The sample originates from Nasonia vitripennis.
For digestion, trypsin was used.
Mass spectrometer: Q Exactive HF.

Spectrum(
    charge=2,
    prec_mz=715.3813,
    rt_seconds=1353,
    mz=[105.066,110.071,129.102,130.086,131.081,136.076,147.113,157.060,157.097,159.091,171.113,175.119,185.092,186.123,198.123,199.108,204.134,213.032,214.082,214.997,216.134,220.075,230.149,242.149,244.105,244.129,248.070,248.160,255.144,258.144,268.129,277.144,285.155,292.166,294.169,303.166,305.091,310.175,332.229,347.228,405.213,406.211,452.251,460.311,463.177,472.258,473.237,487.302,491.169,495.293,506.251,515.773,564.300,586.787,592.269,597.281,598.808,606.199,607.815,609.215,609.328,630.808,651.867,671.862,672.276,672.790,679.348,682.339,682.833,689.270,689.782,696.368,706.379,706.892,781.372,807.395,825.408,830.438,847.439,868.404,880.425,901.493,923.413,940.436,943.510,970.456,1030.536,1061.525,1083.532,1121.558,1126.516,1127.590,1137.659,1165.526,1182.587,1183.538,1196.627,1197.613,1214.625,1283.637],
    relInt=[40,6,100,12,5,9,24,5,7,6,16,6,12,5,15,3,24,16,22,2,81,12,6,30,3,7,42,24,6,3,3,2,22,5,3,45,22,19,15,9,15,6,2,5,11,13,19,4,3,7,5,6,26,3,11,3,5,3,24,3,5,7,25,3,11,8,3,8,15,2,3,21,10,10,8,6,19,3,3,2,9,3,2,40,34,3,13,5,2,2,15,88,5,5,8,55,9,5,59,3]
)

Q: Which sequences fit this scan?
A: SKSPSPEQEIVTK (0.99)

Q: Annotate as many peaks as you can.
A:
y1-H2O	129.10
y1-NH3	130.09
y1	147.11
b2-H2O	198.12
b2-NH3	199.11
b2	216.13
y2-H2O	230.15
y2	248.16
b3-H2O	285.16
b3	303.17
y3	347.23
y4	460.31
y8++	472.26
y9++	515.77
y10++	564.30
y11-H2O++	598.81
y11++	607.82
y12++	671.86
precursor-H2O++	706.38
y8	943.51
b9	970.46
y9	1030.54
b10	1083.53
y10	1127.59
b11	1182.59
y11-H2O	1196.63
y11	1214.63
b12	1283.64
Probably co-isolated: SC[+57.0215]GWDESNYKGK [z=2] - y2 204.13, b2 248.07, b3 305.09, y3 332.23, b4 491.17, y4 495.29, b5 606.20, y6 696.37, y7 825.41, y8 940.44, y9 1126.52, y10 1183.54